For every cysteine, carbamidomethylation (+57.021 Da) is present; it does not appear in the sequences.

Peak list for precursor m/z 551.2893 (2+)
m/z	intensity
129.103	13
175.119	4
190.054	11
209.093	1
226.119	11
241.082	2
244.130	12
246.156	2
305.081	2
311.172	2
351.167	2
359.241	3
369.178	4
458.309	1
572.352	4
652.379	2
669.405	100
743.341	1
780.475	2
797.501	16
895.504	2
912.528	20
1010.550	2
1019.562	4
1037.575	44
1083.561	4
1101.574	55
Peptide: [+42.0106]-M[+15.9949]DKPNVLAR (confident)
Modified residues: acetylation on the N-terminus and oxidation on M1; Chemical formula: C46H80N14O15S; Precursor error: -0.7 ppm; Share of listed intensity explained: 75%; Bond coverage: 8 of 8
Explained peaks: 175.119 [y1]; 246.156 [y2]; 359.241 [y3]; 458.309 [y4]; 572.352 [y5]; 669.405 [y6]; 797.501 [y7]; 912.528 [y8]; 190.054 [b1]; 305.081 [b2]; 743.341 [b6]; 652.379 [y6-NH3]; 780.475 [y7-NH3]; 895.504 [y8-NH3]; 241.082 [b2-CH4SO]; 369.178 [b3-CH4SO]; 1101.574 [precursor]; 244.130 [internal DK]; 311.172 [internal PNV]

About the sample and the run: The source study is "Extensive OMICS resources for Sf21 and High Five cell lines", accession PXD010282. The study covers Spodoptera frugiperda and Trichoplusia ni. The protease used was trypsin. These are deconvoluted peaks, so an ion of higher charge, the precursor included, can appear at its 1+ m/z.